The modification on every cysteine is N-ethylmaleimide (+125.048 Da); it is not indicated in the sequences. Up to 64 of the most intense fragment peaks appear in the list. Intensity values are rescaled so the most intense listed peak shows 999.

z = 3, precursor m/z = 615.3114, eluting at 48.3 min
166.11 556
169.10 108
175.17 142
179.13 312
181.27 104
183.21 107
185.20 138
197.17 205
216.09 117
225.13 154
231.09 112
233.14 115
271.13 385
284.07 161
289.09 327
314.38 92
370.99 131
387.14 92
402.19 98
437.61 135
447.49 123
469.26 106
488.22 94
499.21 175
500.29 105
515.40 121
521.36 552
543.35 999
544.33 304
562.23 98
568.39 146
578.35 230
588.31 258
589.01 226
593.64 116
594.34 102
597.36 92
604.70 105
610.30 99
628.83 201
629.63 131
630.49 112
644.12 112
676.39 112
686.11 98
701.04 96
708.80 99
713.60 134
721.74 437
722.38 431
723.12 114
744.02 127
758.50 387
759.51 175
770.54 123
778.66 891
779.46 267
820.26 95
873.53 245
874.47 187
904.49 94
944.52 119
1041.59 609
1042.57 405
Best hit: [+42.0106]-VM[+15.9949]LGETNPADSKPGTIR (0.85)
PTMs: acetylation on the N-terminus and oxidation on M2; Chemical formula: C77H130N22O28S; Theoretical neutral mass: 1842.9146 Da; Mass error: -1.2 ppm; Explained intensity: 51%; Backbone bonds with an ion: 9 of 16; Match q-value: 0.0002
Peak assignments: y1 at 175.17, y5 at 543.35, y7 at 758.50, y8 at 873.53, y8++ at 437.61, y9 at 944.52, y10 at 1041.59, y10++ at 521.36, y12++ at 628.83, y14++ at 721.74, y15++ at 778.66, b2 at 289.09, b3 at 402.19, b5 at 588.31, b2-H2O at 271.13, y11++ or b11-H2O++ at 578.35, y5 13C at 544.33, y7 13C at 759.51, y10 13C at 1042.57

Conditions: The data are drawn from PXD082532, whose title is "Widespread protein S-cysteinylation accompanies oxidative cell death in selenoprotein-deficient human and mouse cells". Species listed for the study: Homo sapiens and Mus musculus. The study asks whether disrupting selenocysteine metabolism upstream of GPX4 drives oxidative cell death, measuring protein S-cysteinylation. PSTK-knockout human HT-1080 cells and Txnrd1-knockout mouse Pfa1 cells were treated with or without buthionine sulfoximine to deplete glutathione, in the presence of liproxstatin-1, and cysteinylated, NEM-capped and unmodified cysteines were quantified in the same run. Experimental condition: extract: in-gel tryptic digest. The digest was prepared with trypsin. Recorded with HCD fragmentation (instrument: Orbitrap Fusion Lumos). Fragments were measured at unit resolution, so match them within 0.5 m/z.